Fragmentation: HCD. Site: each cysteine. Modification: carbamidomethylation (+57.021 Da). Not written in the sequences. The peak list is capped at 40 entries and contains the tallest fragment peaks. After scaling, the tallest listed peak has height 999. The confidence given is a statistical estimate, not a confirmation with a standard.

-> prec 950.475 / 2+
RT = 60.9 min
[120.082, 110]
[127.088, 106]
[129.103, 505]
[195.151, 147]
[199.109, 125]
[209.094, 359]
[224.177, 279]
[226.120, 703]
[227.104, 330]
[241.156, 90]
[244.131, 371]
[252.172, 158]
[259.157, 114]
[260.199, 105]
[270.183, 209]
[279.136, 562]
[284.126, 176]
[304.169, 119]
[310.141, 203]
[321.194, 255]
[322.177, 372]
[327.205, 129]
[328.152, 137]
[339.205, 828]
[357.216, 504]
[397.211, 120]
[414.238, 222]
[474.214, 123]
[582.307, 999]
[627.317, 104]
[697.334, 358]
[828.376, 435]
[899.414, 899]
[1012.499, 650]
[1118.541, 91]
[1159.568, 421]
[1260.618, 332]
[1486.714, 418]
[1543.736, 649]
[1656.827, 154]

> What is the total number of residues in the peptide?
Its length is 16 residues.

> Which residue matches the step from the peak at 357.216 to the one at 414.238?
That is a gap of 57.022, so it matches glycine (G) (residue mass 57.021).

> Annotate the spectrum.
120.082 [imm F]; 226.120 [b2-H2O]; 227.104 [b2-NH3]; 244.131 [b2]; 279.136 [y2]; 284.126 [internal GPE]; 310.141 [internal PET-H2O]; 328.152 [internal PET]; 339.205 [b3-H2O]; 357.216 [b3]; 397.211 [b4-NH3]; 414.238 [b4]; 474.214 [internal AMDR]; 582.307 [y4]; 697.334 [y5]; 828.376 [y6]; 899.414 [y7]; 1012.499 [y8]; 1159.568 [y9]; 1260.618 [y10]; 1486.714 [y12]; 1543.736 [y13]; 1656.827 [y14]

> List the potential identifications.
DKLGPETFLAMDRFPY
Conf.: 0.99

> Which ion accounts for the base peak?
For m/z 582.307, the assignment is y4: the last 4 residues (RFPY), charge 1+.

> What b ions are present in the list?
b2, b3 and b4.

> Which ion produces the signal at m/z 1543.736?
At m/z 1543.736: y13, corresponding to the last 13 residues (GPETFLAMDRFPY), charge 1+.